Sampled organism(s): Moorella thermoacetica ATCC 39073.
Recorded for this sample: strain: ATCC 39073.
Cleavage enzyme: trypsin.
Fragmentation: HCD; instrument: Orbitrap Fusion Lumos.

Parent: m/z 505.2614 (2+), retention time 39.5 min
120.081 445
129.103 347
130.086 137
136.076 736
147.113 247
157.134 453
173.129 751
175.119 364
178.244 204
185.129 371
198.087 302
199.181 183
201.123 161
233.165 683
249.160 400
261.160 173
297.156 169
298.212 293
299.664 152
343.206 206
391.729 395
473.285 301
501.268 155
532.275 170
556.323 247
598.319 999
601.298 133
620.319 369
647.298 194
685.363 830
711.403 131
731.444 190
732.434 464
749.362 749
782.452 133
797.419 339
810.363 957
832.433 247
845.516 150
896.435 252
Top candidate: LFEM[Oxidation]ANIR [very strong]
PTMs: oxidation on M4; Formula: C44H72N12O13S; Monoisotopic mass: 1008.5063 Da; Precursor error: +2.0 ppm; Explained intensity: 33%; Observed mass: 1008.508 Da; Specificity: one end was not made by the enzyme; Order not fixed by the main ion series: A5-I7
Peaks accounted for: 685.36 -> y6-64, 749.36 -> y6, 233.17 -> a2, 120.08 -> immonium F, 620.32 -> y5, 175.12 -> y1, 473.29 -> y4, 896.44 -> y7, 832.43 -> y7-64, 556.32 -> y5-64, 261.16 -> b2